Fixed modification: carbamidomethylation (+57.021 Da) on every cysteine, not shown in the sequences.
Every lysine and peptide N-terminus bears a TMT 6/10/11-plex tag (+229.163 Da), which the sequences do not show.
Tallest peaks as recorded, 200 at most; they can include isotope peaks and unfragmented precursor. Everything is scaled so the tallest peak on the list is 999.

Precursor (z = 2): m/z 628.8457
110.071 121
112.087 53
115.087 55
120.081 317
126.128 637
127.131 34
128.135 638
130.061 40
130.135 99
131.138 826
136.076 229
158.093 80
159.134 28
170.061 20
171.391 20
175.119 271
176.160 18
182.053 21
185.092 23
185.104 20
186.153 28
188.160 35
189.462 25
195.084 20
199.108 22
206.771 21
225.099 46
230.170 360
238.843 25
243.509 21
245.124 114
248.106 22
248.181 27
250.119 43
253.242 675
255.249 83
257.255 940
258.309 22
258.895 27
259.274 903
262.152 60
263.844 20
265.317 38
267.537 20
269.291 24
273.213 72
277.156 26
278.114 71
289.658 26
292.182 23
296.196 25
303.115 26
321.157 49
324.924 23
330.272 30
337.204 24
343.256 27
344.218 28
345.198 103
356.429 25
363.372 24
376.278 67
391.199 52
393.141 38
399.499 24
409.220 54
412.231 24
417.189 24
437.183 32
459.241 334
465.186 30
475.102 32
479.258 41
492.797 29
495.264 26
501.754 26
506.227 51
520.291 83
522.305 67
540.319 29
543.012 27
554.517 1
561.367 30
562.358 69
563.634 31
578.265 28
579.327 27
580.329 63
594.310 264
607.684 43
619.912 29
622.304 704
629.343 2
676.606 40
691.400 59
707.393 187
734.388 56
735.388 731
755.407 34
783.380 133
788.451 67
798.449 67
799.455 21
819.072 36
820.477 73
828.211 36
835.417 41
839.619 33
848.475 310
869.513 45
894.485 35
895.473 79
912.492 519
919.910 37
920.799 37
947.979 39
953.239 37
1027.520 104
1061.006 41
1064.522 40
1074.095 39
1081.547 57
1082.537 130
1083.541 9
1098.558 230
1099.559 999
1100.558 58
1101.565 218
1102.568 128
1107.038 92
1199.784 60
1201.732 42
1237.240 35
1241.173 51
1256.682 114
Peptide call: DNYLLFSR
Probability: 99%
Theoretical neutral mass: 1255.6764 Da
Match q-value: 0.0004
Protein match: Nidogen (Entactin) (MGAL_10B075923, A0A8B6DPC7)
Position in protein: 357-364
Measured neutral mass: 1255.677 Da
Peak annotations: 112.087 -> Imm-R-NH3, 120.081 -> Imm-F, 126.128 -> reporter, 127.131 -> reporter, 128.135 -> reporter, 130.135 -> reporter, 131.138 -> reporter, 136.076 -> Imm-Y, 158.093 -> y1-NH3, 175.119 -> y1, 230.170 -> whole tag, 245.124 -> y2-NH3, 262.152 -> y2, 345.198 -> b1, 391.199 -> int. NYL, 409.220 -> y3, 459.241 -> b2, 522.305 -> y4, 594.310 -> a3, 622.304 -> b3, 707.393 -> a4, 735.388 -> b4, 798.449 -> y6, 799.455 -> y6 isotope, 820.477 -> a5, 848.475 -> b5, 894.485 -> y7-H2O, 895.473 -> y7-NH3, 912.492 -> y7, 1256.682 -> p

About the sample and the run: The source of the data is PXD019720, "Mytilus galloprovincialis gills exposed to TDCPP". The sample material stems from Mytilus galloprovincialis. The sample: run type: fraction series; material: gills; mixed conditions: control, solvent control (acetone) and TDCPP 10 µg/L at 7 and 28 days; extract: high pH reversed-phase peptide fraction; fraction: fraction 5. Peptides were generated by digestion with trypsin. Acquired on LTQ Orbitrap Elite.